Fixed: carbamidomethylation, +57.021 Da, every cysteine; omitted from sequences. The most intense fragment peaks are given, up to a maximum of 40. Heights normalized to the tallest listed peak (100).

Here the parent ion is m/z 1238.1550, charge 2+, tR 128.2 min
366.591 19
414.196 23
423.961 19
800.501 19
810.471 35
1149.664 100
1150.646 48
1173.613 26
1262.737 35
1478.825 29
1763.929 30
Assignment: INEGIGQGDLSELPELHALTAGLK
Match probability: 90%
Modified residues: none
Elemental formula: C108H179N29O37
Theoretical neutral mass: 2474.3017 Da
Mass error: -2.5 ppm
Intensity explained: 66%
Cleavages seen: 6 of 23
Precursor neutral mass: 2474.295 Da
Order not shown by the fragments: I1-G4, I5-Q7, G8-L10, S11-E12, P14-L16, H17-K24
Peak assignments: [(1149.66, "y11"), (1262.74, "y12"), (810.47, "y8"), (1763.93, "y17"), (1478.83, "y14"), (414.20, "b4")]

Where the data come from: Biological source: Homo sapiens. Proteins were subjected to digestion with trypsin. Spectra from Orbitrap Fusion Lumos.